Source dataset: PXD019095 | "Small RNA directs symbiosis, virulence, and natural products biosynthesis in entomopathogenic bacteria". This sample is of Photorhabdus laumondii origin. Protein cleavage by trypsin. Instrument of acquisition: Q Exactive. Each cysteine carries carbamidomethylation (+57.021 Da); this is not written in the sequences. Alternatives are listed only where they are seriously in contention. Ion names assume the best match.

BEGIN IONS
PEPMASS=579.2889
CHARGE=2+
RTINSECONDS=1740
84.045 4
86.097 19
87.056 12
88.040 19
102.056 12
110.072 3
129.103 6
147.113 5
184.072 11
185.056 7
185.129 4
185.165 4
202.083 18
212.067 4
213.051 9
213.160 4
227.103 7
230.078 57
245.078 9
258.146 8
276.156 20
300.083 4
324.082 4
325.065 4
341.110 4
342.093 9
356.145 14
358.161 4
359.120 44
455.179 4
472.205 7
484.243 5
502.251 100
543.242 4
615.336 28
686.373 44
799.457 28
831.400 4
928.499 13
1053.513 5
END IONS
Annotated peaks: 147.113 -> y1 +K, 276.156 -> y2 +E, 502.251 -> y4 +PE, 615.336 -> y5 +L, 686.373 -> y6 +A, 799.457 -> y7 +L, 928.499 -> y8 +E, 230.078 -> b2 +ND, 359.120 -> b3 +E, 472.205 -> b4 +L, 543.242 -> b5 +A, 129.103 -> y1-H2O, 258.146 -> y2-H2O, 484.243 -> y4-H2O, 212.067 -> b2-H2O, 213.051 -> b2-NH3, 341.110 -> b3-H2O, 342.093 -> b3-NH3, 455.179 -> b4-NH3, 87.056 -> a1, 202.083 -> a2, 185.129 -> int. LA, 227.103 -> int. PE, 245.078 -> int. DE, 356.145 -> int. PEE, 358.161 -> int. DEL, 84.045 -> imm. E-H2O, 86.097 -> imm. L/I, 88.040 -> imm. D, 102.056 -> imm. E
Candidate sequences: {"NDELALPEEK": "99%"}
Modified residues: none
Formula: C49H80N12O20
Matched intensity: 91%
Bond coverage: 7 of 9
Protein match: S-ribosylhomocysteine lyase (luxS, Q8KM01)
Position in protein: 156-165
Observed mass: 1156.563 Da
Residues whose order the peaks leave open: N1-D2, P7-E8